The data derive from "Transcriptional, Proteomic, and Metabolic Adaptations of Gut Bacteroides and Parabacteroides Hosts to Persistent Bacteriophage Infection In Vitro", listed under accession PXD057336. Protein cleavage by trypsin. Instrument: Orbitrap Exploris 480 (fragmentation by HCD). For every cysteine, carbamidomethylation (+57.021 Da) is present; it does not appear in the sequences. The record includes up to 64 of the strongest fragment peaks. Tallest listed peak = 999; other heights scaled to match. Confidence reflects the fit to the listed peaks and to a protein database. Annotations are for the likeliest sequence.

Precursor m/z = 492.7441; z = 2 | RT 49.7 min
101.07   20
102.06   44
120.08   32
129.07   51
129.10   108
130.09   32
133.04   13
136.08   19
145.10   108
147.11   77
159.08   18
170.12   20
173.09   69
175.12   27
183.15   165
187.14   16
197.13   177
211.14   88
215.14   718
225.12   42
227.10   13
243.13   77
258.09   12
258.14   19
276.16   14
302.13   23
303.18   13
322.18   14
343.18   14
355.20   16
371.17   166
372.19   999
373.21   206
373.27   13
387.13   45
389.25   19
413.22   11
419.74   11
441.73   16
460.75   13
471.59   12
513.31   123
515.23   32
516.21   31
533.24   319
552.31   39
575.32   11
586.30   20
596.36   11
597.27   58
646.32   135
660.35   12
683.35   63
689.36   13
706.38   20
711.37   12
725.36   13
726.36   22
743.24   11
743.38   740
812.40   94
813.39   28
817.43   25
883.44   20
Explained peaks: y_1 (175.12); y_3 (389.25); y_4 (552.31); y_5 (683.35); y_6 (812.40); y_7 (883.44); b_2 (173.09); b_3 (302.13); a_2 (145.10); immonium E (102.06); immonium Y (136.08)
Peptide: TAEMYLTR, probability 90%
Modifications: none
Error: -1.0 ppm
Share of listed intensity explained: 10%
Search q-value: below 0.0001
Looks chimeric with: KIGFEGGQM(ox)PLQR, 3+, precursor 492.93. Ions: y_2 (303.18); y_4 (513.31); b_5 (575.32); y_5 (660.35); b_7 (689.36)